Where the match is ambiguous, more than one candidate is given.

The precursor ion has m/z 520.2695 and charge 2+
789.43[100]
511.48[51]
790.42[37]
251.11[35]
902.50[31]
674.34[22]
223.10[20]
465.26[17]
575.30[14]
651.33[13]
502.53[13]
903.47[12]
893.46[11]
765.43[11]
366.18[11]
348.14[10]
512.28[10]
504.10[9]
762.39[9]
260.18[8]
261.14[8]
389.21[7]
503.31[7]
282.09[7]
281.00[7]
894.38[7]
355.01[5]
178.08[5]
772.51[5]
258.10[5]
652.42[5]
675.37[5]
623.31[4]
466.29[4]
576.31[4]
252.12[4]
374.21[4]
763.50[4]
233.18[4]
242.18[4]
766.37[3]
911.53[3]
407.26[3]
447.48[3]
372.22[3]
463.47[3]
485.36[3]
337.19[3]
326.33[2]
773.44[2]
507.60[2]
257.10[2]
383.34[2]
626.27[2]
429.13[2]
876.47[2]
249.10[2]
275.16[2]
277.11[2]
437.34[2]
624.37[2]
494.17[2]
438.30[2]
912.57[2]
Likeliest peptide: HLDVWNQK
Confidence: almost certain
Modified residues: none | Molecular formula: C47H70N14O13 | Calculated monoisotopic mass: 1038.5247 Da | Error: -0.2 ppm | Bond coverage: 7 of 7 | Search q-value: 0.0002 | Neutral mass: 1038.524 Da | Order taken from the database: none
Interpreted peaks:
789.43[100] = y6
511.48[51] = precursor-H2O++
790.42[37] = y6 isotope
251.11[35] = b2
902.50[31] = y7
674.34[22] = y5
223.10[20] = a2
465.26[17] = b4
575.30[14] = y4
651.33[13] = b5
502.53[13] = ?
903.47[12] = y7 isotope
893.46[11] = b7
765.43[11] = b6
366.18[11] = b3
348.14[10] = b3-H2O
512.28[10] = ?
504.10[9] = ?
762.39[9] = ?
260.18[8] = ?
261.14[8] = ?
389.21[7] = y3
503.31[7] = ?
282.09[7] = ?
281.00[7] = ?
894.38[7] = b7 isotope
355.01[5] = ?
178.08[5] = ?
772.51[5] = ?
258.10[5] = y2-NH3
652.42[5] = b5 isotope
675.37[5] = y5 isotope
623.31[4] = a5
466.29[4] = b4 isotope
576.31[4] = y4 isotope
252.12[4] = ?
374.21[4] = ?
763.50[4] = ?
233.18[4] = b2-H2O
242.18[4] = ?
766.37[3] = b6 isotope
911.53[3] = ?
407.26[3] = ?
447.48[3] = ?
372.22[3] = y3-NH3
463.47[3] = ?
485.36[3] = ?
337.19[3] = ?
326.33[2] = ?
773.44[2] = ?
507.60[2] = ?
257.10[2] = y2-H2O
383.34[2] = ?
626.27[2] = ?
429.13[2] = ?
876.47[2] = b7-NH3
249.10[2] = ?
275.16[2] = y2
277.11[2] = ?
437.34[2] = ?
624.37[2] = ?
494.17[2] = ?
438.30[2] = ?
912.57[2] = ?

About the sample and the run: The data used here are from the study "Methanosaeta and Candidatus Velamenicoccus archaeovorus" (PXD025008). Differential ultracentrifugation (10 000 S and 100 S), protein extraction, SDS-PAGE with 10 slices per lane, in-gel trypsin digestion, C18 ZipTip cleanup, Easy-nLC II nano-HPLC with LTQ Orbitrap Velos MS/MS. Recorded for this sample: run type: fraction series; organism: Methanosaeta and Candidatus Velamenicoccus archaeovorus (enrichment culture); material: cells; medium: methanogenic medium with limonene as carbon source; extract: 10 000 S pellet (10kS cells); fraction: gel slice 02. Proteins were proteolysed with trypsin. Instrument used: LTQ Orbitrap Velos. Fragmentation used: CID. Fragment m/z values are accurate only to about 0.5.